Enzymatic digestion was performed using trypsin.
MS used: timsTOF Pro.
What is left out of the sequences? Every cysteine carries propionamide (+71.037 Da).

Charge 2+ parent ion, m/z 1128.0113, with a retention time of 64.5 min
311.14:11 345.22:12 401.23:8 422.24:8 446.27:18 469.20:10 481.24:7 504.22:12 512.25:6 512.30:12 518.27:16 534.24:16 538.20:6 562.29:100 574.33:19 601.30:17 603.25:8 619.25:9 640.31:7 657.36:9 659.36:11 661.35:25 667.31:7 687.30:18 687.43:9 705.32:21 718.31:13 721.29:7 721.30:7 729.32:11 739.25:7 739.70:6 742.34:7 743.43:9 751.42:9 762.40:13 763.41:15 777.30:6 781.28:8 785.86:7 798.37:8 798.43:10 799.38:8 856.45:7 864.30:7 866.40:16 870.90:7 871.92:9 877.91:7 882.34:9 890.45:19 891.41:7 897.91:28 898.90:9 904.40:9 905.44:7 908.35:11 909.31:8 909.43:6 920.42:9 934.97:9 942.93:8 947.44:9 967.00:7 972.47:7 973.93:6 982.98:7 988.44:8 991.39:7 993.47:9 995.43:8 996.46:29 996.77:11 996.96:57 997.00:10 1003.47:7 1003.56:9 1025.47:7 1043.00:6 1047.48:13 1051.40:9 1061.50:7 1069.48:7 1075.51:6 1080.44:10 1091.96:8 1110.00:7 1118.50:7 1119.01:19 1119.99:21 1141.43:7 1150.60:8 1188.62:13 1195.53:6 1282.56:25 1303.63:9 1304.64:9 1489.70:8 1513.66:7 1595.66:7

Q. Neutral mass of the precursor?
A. Taking the proton mass 1.00728 off the m/z and then multiplying by 2 gives 2254.008 Da.

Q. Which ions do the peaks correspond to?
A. y5 at 562.29 | y6 at 661.35 | y7 at 762.40 | y8 at 890.45 | y9 at 1003.56 | y11 at 1188.62 | y12 at 1303.63 | y14 at 1489.70 | y16++ at 891.41 | b2 at 311.14 | b4 at 603.25 | parent-H2O++ at 1119.01

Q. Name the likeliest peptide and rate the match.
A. YFYEYDADGQLQTVSVNDK - confident

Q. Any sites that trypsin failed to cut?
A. None.